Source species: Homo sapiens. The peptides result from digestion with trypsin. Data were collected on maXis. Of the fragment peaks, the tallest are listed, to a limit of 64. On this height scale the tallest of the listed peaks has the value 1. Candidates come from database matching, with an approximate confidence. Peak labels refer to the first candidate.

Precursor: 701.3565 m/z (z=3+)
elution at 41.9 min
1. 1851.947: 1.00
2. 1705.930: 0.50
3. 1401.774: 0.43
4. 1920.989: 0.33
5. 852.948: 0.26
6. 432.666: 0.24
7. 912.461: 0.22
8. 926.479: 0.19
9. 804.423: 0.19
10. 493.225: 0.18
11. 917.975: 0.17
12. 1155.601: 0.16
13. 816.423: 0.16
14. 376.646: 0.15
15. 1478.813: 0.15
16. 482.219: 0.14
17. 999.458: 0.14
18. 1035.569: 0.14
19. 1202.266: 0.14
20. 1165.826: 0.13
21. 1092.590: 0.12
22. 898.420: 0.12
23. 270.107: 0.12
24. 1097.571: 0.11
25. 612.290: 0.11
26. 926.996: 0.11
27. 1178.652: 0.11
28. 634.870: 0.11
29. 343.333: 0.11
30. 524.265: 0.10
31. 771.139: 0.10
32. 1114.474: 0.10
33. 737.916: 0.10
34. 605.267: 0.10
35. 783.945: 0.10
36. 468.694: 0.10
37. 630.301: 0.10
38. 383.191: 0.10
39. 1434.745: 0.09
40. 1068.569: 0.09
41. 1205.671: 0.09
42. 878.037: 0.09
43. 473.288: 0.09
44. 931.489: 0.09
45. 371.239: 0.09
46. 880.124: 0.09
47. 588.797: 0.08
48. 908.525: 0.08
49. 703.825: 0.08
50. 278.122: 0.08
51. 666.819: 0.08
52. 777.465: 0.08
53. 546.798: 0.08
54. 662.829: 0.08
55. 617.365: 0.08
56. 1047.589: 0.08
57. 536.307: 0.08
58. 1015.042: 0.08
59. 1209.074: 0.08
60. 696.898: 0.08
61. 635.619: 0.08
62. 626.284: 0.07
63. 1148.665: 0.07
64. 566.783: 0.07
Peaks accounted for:
ion	m/z
y_3+ +VPR	371.239
y_6+ +VH(+57.02)L	777.465
y_8+ +WE	1092.590
y_8++	546.798
y_9+ +L	1205.671
y_12++ +ESW	804.423
y_13++ +P	852.948
y_14+ +F	1851.947
y_14++	926.479
y_14-NH3++	917.975
Possible sequences:
1. SYFPESWLWEVH(+57.02)LVPR: 70%
2. another sequence or form: 30%
Measured neutral mass: 2101.048 Da